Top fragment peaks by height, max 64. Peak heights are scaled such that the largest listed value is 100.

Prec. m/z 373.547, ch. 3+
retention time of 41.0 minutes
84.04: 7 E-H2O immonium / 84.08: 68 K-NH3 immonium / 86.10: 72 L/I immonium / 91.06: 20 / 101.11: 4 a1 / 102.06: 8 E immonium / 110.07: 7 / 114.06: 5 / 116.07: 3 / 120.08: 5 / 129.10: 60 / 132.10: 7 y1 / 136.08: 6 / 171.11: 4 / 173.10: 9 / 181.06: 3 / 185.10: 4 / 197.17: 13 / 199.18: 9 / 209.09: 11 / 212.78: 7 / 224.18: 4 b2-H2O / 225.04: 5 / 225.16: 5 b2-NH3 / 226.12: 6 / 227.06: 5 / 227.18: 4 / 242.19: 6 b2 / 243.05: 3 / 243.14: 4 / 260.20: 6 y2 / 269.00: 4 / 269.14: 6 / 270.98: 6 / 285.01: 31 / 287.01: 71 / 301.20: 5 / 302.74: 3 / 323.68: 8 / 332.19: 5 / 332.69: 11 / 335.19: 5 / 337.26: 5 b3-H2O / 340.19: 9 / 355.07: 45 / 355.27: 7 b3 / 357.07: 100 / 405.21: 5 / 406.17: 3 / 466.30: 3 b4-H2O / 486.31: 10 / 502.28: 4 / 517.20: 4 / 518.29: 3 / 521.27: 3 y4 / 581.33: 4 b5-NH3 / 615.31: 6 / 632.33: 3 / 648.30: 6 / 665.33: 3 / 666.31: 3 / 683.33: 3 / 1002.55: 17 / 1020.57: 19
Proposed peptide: KLLENM[Oxidation]NKL
Match confidence: 99%
Modifications: oxidation on M6
Order taken from the database: K1-L2, E4-N5, M6-N7

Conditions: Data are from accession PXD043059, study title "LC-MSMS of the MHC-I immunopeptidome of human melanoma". The sample was prepared from Homo sapiens. Tissue or cell lysis in CHAPS buffer, MHC I immunoprecipitation with W6/32 antibody beads, acid elution, C18 stage-tip peptide isolation; nanoLC-MS/MS on Orbitrap (Q Exactive HF / HF-X), positive mode, data-dependent acquisition. Sample conditions: extract: MHC class I immunoprecipitated peptides. The peptides were not produced by a protease digestion step.